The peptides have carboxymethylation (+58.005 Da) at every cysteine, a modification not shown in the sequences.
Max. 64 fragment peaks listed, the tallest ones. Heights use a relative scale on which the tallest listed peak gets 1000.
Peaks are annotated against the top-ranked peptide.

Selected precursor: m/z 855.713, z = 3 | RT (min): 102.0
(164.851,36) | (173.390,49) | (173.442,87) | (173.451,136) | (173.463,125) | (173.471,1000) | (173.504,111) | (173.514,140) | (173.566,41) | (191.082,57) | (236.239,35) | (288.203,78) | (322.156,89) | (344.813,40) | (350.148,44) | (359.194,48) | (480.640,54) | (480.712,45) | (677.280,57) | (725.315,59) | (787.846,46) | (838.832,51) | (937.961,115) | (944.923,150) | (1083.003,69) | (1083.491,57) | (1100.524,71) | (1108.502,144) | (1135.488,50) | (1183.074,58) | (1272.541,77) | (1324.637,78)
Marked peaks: 288.203 (y2 +IR), 1135.488 (y9), 1272.541 (y10 +H), 944.923 (y16(2+)), 1108.502 (y19(2+) +PTE), 350.148 (b2 +YW), 677.280 (b5 +PTE), 322.156 (a2)
Match: YWPTEPGEYAVHVICDDEDIR, 0.90
Theoretical neutral mass: 2564.1166 Da
Share of listed intensity explained: 21%

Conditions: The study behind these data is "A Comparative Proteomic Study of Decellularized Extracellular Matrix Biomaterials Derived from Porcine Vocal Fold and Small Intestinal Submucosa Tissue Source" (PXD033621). The sample was taken from Sus scrofa. Sample details: material: vocal fold; treatment: decellularized. The protease here was trypsin. Acquired on Orbitrap Fusion.